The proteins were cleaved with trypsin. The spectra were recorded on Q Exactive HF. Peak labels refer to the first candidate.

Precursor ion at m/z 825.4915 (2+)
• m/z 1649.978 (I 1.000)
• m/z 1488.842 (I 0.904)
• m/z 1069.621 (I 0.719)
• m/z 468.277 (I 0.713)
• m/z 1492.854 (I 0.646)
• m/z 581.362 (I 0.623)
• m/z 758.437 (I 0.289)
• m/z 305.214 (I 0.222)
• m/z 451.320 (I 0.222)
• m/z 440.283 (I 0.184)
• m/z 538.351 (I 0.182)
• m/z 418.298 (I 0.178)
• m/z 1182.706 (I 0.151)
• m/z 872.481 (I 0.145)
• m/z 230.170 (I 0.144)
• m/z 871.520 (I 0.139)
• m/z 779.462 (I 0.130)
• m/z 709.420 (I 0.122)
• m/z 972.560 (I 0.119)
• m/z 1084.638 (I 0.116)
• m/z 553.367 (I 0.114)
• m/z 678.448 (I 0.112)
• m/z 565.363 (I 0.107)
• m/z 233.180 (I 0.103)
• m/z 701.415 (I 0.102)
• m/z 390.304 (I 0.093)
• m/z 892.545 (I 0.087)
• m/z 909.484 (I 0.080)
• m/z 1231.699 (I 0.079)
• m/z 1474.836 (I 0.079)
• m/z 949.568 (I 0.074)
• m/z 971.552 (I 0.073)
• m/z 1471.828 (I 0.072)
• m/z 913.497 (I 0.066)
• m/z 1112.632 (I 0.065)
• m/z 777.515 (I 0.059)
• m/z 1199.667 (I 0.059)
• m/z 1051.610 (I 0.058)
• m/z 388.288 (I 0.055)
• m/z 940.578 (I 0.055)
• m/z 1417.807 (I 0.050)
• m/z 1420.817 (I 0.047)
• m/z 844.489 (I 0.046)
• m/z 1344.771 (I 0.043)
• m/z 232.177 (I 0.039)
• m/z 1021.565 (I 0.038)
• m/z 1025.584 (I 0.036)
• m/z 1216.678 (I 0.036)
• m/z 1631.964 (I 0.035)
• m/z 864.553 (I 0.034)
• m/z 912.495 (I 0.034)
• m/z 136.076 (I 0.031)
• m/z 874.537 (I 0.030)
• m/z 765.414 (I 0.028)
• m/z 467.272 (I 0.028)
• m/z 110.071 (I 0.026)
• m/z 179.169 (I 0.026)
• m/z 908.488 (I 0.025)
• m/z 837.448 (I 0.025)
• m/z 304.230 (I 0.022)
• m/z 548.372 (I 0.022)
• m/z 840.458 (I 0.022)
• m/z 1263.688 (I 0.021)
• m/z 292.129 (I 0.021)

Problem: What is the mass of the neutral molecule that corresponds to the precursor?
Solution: The calculation (m/z − 1.00728) × 2 returns 1648.968 Da.

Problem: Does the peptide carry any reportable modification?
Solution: Yes. Present: a TMTpro tag on the N-terminus and a TMTpro tag on K9.

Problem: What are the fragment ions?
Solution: 451.320 (y1 +K[TMTpro]), 538.351 (y2 +S), 701.415 (y3 +Y), 758.437 (y4 +G), 871.520 (y5 +L), 972.560 (y6 +T), 1069.621 (y7 +P), 1182.706 (y8 +L), 468.277 (b1 +[TMTpro]-Y), 581.362 (b2 +L), 779.462 (b4 +PT), 892.545 (b5 +L), 949.568 (b6 +G), 1112.632 (b7 +Y), 1199.667 (b8 +S), 1051.610 (y7-H2O), 874.537 (b5-H2O), 440.283 (a1), 553.367 (a2), 864.553 (a5), 1084.638 (a7), 1649.978 (parent), 136.076 (imm. Y), 305.214 (tag ion)

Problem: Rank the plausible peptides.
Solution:
- [TMTpro]-YLPTLGYSK[TMTpro]	0.99